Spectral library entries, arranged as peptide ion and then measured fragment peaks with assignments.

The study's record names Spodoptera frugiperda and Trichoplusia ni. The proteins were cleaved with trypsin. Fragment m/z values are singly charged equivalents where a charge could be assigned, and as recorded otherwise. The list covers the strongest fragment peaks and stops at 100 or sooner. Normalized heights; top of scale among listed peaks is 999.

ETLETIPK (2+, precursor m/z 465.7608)
peak 120.081 37; peak 124.201 24; peak 129.102 142 "y1-H2O"; peak 130.086 35 "y1-NH3";
peak 136.076 80; peak 140.071 84; peak 147.113 160 "y1"; peak 148.590 31;
peak 169.133 35; peak 171.114 47; peak 173.128 76; peak 175.119 63;
peak 182.867 35; peak 185.092 73; peak 186.089 38; peak 201.123 43;
peak 205.156 32; peak 205.482 33; peak 213.088 78 "b2-H2O"; peak 215.138 65 "int TL";
peak 218.684 36; peak 226.156 65 "y2-H2O"; peak 243.134 79 "int LE"; peak 244.166 999 "y2";
peak 326.174 146 "b3-H2O"; peak 344.178 47 "b3"; peak 357.251 52 "y3"; peak 361.027 164;
peak 362.025 301; peak 432.087 123; peak 456.740 46; peak 458.301 180 "y4";
peak 569.329 147 "y5-H2O"; peak 587.342 227 "y5"; peak 646.340 67; peak 700.424 86 "y6";
peak 754.406 45; peak 817.457 63
Estimated confidence: 99%

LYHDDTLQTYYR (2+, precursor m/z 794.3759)
peak 120.887 25; peak 136.076 65 "Y immonium"; peak 136.757 22; peak 138.065 26;
peak 148.134 34; peak 192.056 27; peak 249.160 52 "a2"; peak 253.094 142 "int HD";
peak 258.731 40; peak 301.130 52 "int YH"; peak 303.202 71; peak 323.758 34;
peak 341.184 34; peak 368.119 42 "int HDD"; peak 380.550 36; peak 404.249 41;
peak 414.215 155 "b3"; peak 447.227 40; peak 474.235 38; peak 587.323 115;
peak 602.300 54 "y4"; peak 647.297 58 "y10-H2O²⁺"; peak 647.789 59 "y10-NH3²⁺"; peak 666.247 51;
peak 713.349 41; peak 730.351 136 "y5"; peak 738.336 36; peak 751.433 411;
peak 777.382 50; peak 843.436 69 "y6"; peak 863.549 34; peak 944.482 270 "y7";
peak 1059.516 382 "y8"; peak 1174.537 802 "y9"; peak 1222.902 40; peak 1311.594 999 "y10"
Estimated confidence: 99%

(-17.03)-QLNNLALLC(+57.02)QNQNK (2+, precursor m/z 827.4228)
peak 122.969 15; peak 129.102 26 "y1-H2O"; peak 140.320 20; peak 175.119 27;
peak 184.071 23; peak 197.127 24 "a2"; peak 225.123 24 "b2"; peak 229.094 92 "int NN";
peak 261.158 37 "y2"; peak 289.099 27 "int C(+57.02)Q"; peak 297.155 31; peak 316.876 25;
peak 339.167 149 "b3"; peak 371.205 37 "y3-H2O"; peak 372.191 35 "y3-NH3"; peak 390.178 35;
peak 408.189 208; peak 425.215 202 "a4"; peak 436.185 129 "b4-NH3"; peak 453.211 419 "b4";
peak 469.208 42; peak 503.257 216 "y4"; peak 521.274 129; peak 538.296 109 "a5";
peak 547.031 28; peak 549.268 38 "b5-NH3"; peak 566.293 999 "b5"; peak 592.315 34;
peak 597.262 31; peak 620.309 186 "b6-NH3"; peak 631.317 93 "y5"; peak 637.334 214 "b6";
peak 638.233 38; peak 757.313 33; peak 774.327 95 "y6-NH3"; peak 791.346 464 "y6";
peak 809.852 31; peak 812.345 41; peak 887.408 35 "y7-NH3"; peak 904.430 427 "y7";
peak 905.445 48; peak 1017.520 486 "y8"; peak 1071.528 47 "y9-NH3"; peak 1079.386 27;
peak 1088.550 635 "y9"; peak 1201.651 40 "y10"; peak 1635.677 138
Estimated confidence: 99%

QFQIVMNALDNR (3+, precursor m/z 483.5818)
peak 120.081 16 "F immonium"; peak 129.066 13; peak 141.066 14; peak 155.118 11;
peak 157.133 18; peak 158.092 45 "y1-NH3"; peak 175.119 92 "y1"; peak 178.210 24;
peak 185.164 11; peak 186.087 52 "int NA"; peak 197.128 19; peak 203.121 21;
peak 214.156 11 "int QI-CO"; peak 228.135 14; peak 230.129 10; peak 231.113 90;
peak 242.149 17 "int QI"; peak 245.144 52; peak 246.091 95 "int MN"; peak 248.139 47 "a2";
peak 255.109 20; peak 258.123 33 "b2-H2O"; peak 259.107 50 "b2-NH3"; peak 272.105 55;
peak 272.136 100 "y2-NH3"; peak 276.134 143 "b2"; peak 289.162 795 "y2"; peak 308.677 13;
peak 317.127 16 "int MNA"; peak 334.655 18; peak 341.218 44 "int QIV"; peak 370.138 39;
peak 385.190 52; peak 386.182 150 "b3-H2O"; peak 387.165 400 "b3-NH3"; peak 389.218 48 "int FQI";
peak 404.191 999 "b3"; peak 416.194 11 "int VMNA"; peak 417.206 15 "y7²⁺"; peak 455.230 21;
peak 457.728 16 "y8-H2O²⁺"; peak 470.246 17; peak 471.271 35; peak 472.257 71 "int QIVM";
peak 488.287 38 "int FQIV"; peak 489.284 57 "a4"; peak 499.267 167 "b4-H2O"; peak 500.254 222 "b4-NH3";
peak 517.270 29; peak 517.275 931 "b4"; peak 561.299 15; peak 588.310 357 "y5";
peak 598.340 98 "b5-H2O"; peak 599.320 95 "b5-NH3"; peak 616.346 219 "b5"; peak 640.316 12;
peak 668.317 11; peak 674.364 13; peak 685.327 196 "y6-NH3"; peak 702.354 582 "y6";
peak 713.321 44; peak 747.388 38 "b6"; peak 748.375 16; peak 816.370 281 "y7-NH3";
peak 833.394 230 "y7"; peak 844.386 16; peak 915.444 36 "b8-NH3"; peak 932.463 33 "b8"
Estimated confidence: 99%